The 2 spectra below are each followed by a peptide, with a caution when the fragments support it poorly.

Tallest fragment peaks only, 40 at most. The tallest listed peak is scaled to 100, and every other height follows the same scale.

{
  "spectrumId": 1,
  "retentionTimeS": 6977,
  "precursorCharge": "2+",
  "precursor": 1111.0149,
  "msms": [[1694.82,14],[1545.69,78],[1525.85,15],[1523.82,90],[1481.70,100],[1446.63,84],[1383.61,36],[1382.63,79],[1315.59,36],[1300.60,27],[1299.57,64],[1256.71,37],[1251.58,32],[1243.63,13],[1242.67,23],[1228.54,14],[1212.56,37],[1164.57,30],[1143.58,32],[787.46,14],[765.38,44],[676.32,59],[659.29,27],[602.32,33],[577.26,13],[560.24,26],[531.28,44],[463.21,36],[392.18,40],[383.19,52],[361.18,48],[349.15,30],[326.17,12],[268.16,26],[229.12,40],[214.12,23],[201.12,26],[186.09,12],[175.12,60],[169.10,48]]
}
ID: DLYANVVMSGGTTM[+15.9949]YAGIADR [0.60] or DLYANVVM[+15.9949]SGGTTMYAGIADR [0.40]
The fragments leave the site open.
Protein's organism: Phaeocystis antarctica
Fragment matches under the best match: y1 175.12; AN internal 186.09; a2 201.12; NV internal 214.12; b2 229.12; YAN internal 349.15; y3 361.18; b3 392.18; b4 463.21; y5 531.28; b5-17 560.24; b5 577.26; y6 602.32; b6-17 659.29; b6 676.32; y7 765.38; y12 1228.54; y13-64 1251.58; y13 1315.59; y14-64 1382.63; y14 1446.63; y15-64 1481.70; y15 1545.69

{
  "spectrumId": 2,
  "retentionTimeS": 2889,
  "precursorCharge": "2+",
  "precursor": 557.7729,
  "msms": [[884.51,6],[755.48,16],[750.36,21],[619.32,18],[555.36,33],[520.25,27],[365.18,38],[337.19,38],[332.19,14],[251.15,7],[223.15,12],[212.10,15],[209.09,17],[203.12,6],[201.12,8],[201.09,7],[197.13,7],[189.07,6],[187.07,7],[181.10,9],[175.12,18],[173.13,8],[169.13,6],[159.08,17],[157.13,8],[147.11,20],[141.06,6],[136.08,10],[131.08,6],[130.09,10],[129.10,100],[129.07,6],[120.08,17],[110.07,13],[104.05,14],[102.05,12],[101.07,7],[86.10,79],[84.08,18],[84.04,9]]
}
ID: [-17.0265]-QPGVMVGMGQK [0.99]
Precursor error: +0.1 ppm | Explained intensity: 51% | Cleavages seen: 6 of 10 | Protein's organism: Phaeocystis antarctica
Fragment matches: a1 84.04; immonium K-17 84.08; immonium Q 101.07; immonium M 104.05; y1-18 129.10; y1-17 130.09; y1 147.11; a2 181.10; b2 209.09; y3 332.19; a4 337.19; b4 365.18; y5 520.25; y6 619.32; y7 750.36

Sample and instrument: Sample: Phaeocystis antarctica. The study examines how the Antarctic haptophyte Phaeocystis antarctica responds to a matrix of iron and vitamin B12 conditions, testing whether it requires B12. Cultures were analysed by label-free shotgun proteomics with proteogenomics, which detected a B12-independent methionine synthase fusion protein (MetE-fusion). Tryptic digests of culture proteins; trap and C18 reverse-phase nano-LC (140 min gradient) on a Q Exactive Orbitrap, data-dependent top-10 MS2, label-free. Digestion protease: trypsin. These spectra were measured on Q Exactive.